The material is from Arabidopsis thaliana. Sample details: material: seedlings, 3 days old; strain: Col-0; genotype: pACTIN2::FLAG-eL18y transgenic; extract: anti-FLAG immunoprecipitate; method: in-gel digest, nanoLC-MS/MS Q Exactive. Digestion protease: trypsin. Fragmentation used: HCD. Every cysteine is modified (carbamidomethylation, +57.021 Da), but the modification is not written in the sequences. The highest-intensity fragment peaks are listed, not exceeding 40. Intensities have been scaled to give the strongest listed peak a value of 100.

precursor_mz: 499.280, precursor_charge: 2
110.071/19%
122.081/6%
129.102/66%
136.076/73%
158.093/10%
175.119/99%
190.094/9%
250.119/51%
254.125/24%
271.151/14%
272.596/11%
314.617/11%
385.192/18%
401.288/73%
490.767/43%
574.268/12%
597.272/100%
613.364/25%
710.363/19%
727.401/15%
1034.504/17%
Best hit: NRNPDLIR (99%)
Formula: C41H72N16O13 | Intensity explained: 61% | Bonds covered: 5 of 7 | Neutral mass: 996.545 Da | Stretches of unproven order: N1-R2, P4-D5
Peaks accounted for:
y1+: 175.119
y3+: 401.288
y5+: 613.364
y6+: 727.401
b2+: 271.151
b3+: 385.192
b5+: 597.272
b6+: 710.363
y1-NH3+: 158.093
b2-NH3+: 254.125
parent-NH3++: 490.767